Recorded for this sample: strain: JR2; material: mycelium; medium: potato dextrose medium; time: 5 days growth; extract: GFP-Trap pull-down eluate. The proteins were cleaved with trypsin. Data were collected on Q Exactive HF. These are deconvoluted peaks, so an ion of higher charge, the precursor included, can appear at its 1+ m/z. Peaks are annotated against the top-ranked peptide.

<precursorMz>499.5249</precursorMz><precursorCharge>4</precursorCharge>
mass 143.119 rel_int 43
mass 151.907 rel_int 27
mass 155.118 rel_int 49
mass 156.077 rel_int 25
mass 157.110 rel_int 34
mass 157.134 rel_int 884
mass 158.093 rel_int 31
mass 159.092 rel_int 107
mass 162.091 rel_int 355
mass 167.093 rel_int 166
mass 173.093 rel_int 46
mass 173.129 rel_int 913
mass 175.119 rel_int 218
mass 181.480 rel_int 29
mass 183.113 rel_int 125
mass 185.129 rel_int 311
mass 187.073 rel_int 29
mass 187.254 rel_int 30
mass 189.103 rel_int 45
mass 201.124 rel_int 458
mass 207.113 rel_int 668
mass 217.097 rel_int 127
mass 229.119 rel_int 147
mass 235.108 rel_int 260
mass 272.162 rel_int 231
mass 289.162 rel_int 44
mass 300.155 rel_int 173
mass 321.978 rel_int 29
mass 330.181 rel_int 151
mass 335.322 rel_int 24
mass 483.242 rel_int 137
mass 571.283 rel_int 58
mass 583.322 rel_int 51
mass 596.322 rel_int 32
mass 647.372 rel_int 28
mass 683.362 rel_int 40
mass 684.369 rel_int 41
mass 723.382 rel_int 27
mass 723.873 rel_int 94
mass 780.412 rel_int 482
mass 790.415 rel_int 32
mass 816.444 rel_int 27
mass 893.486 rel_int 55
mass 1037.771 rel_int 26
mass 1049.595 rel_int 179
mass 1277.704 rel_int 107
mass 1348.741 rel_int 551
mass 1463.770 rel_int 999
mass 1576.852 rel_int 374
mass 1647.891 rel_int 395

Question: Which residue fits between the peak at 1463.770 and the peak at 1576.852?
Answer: Subtraction gives 113.082, which matches the residue mass of leucine or isoleucine (L/I) (113.084).

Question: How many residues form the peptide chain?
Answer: 17 residues.

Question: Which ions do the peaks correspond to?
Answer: 1463.770 y12; 173.129 internal SL-CO; 157.134 internal LA-CO; 207.113 a2; 1348.741 y11; 780.412 y6; 201.124 internal SL; 1647.891 y14; 1576.852 y13; 185.129 internal LA; 235.108 b2; 272.162 internal SLA; 175.119 y1; 1049.595 y8; 300.155 internal AID; 330.181 b3-H2O; 229.119 internal ID; 483.242 y3; 217.097 b2-H2O; 183.113 internal SL-H2O; 1277.704 y10; 723.873 y12-NH3 2+; 893.486 y7; 289.162 y2; 683.362 y5; 157.110 y1-H2O; 596.322 y4; 158.093 y1-NH3; 187.073 internal DA; 723.382 y12-H2O 2+

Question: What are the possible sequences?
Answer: FSLAIDAIDRIPSLH(cam)NR [0.90]

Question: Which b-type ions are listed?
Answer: b2.

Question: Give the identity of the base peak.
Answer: m/z 1463.770, ion y12, the last 12 residues (DAIDRIPSLHNR), charge 1+.

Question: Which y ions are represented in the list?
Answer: y1, y2, y3, y4, y5, y6, y7, y8, y10, y11, y12, y13 and y14.

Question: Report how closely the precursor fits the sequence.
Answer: The theoretical m/z is 499.5247, which gives an error of +0.4 ppm.